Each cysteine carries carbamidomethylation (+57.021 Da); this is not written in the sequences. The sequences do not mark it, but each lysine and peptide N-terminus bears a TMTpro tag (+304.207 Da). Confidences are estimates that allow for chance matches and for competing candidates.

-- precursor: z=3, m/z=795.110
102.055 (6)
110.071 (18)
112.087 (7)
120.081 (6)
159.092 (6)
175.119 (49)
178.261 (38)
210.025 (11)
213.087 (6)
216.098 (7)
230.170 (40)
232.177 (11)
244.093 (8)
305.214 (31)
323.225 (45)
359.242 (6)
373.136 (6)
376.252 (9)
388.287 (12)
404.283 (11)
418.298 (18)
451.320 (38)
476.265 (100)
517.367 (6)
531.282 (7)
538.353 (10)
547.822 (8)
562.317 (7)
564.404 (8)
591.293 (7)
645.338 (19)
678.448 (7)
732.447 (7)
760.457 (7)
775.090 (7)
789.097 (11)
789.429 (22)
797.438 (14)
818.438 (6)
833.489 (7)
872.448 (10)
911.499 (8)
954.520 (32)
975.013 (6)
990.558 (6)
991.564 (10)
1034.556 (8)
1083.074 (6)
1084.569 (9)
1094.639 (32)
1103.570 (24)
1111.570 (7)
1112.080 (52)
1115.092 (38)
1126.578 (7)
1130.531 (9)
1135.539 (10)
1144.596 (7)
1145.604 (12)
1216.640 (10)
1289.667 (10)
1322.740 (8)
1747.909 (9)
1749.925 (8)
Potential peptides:
1) AGEVERDLDKADGMIR (90%)
Bond coverage: 8 of 15
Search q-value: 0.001
From protein: Plectin (Plec, Q9QXS1)
Residues the ladder does not order: G2-E3, V4-E5, R6-D7, L8-D9, K10-A11, G13-I15
Explained peaks: 175.119 [y1]; 476.265 [y4]; 591.293 [y5]; 1094.639 [y7]; 547.822 [y7(2+)]; 1322.740 [y9]; 797.438 [y11(2+)]; 911.499 [y13(2+)]; 376.252 [b1]; 562.317 [b3]; 531.282 [b7(2+)]; 1289.667 [b9]; 645.338 [b9(2+)]; 954.520 [b12(2+)]; 789.097 [prec-H2O(3+)]; 789.429 [prec-NH3(3+)]; 244.093 [int. ADG]; 102.055 [imm. E]; 112.087 [imm. R-NH3]; 305.214 [intact tag]

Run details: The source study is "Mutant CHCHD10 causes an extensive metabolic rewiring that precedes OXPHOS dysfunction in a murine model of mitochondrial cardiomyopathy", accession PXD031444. Taxonomy: Mus musculus. The study asks how mutant CHCHD10 drives metabolic rewiring and the mitochondrial integrated stress response in the heart before bioenergetic failure. Heart tissue from CHCHD10 knock-in mutant mice and wild-type controls was profiled by proteomics. Sample conditions: material: heart. The protein sample was treated with trypsin for digestion. Which instrument and fragmentation? Orbitrap Fusion Lumos and HCD.